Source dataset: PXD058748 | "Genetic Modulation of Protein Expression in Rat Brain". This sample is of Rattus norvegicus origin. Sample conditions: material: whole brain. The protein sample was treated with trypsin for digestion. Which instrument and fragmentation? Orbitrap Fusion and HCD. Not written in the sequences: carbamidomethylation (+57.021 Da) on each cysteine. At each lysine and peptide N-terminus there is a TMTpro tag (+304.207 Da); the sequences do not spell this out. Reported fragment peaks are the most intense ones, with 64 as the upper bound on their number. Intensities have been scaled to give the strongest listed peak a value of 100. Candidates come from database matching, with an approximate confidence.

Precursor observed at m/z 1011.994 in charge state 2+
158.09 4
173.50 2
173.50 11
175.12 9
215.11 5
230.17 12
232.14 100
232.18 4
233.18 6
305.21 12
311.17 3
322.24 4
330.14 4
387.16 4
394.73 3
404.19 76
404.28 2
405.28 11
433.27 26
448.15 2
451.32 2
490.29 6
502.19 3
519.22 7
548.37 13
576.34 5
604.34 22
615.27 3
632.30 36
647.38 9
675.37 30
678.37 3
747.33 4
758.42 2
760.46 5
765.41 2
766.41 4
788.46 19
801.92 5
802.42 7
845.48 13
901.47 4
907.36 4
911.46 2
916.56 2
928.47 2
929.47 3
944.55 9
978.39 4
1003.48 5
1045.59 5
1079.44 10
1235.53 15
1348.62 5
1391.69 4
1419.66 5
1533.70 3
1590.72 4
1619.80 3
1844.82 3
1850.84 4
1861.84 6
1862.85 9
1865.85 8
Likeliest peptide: QGNAIGVTACDIDGDGR
Posterior probability: 99%
Modifications: only the fixed ones
Formula: C75[13C]7H136N24[15N]2O31S
Share of listed intensity explained: 80%
Protein match: Cartilage acidic protein 1 (Crtac1, A0A096MJG4)
Protein positions: 112-128
Measured neutral mass: 2021.973 Da
Matched peaks: 175.12 (y1), 232.14 (y2), 404.19 (y4), 519.22 (y5), 632.30 (y6), 747.33 (y7), 907.36 (y8), 978.39 (y9), 1079.44 (y10), 1235.53 (y12), 1348.62 (y13), 1419.66 (y14), 1533.70 (y15), 1590.72 (y16), 433.27 (b1), 490.29 (b2), 604.34 (b3), 675.37 (b4), 788.46 (b5), 845.48 (b6), 944.55 (b7), 1045.59 (b8), 1391.69 (b11), 1619.80 (b13), 158.09 (y1-NH3), 215.11 (y2-NH3), 330.14 (y3-NH3), 387.16 (y4-NH3), 502.19 (y5-NH3), 615.27 (y6-NH3), 405.28 (a1), 576.34 (a3), 647.38 (a4), 760.46 (a5), 916.56 (a7), 1003.48 (precursor-NH3++), 448.15 (TACD internal), 305.21 (cleaved tag)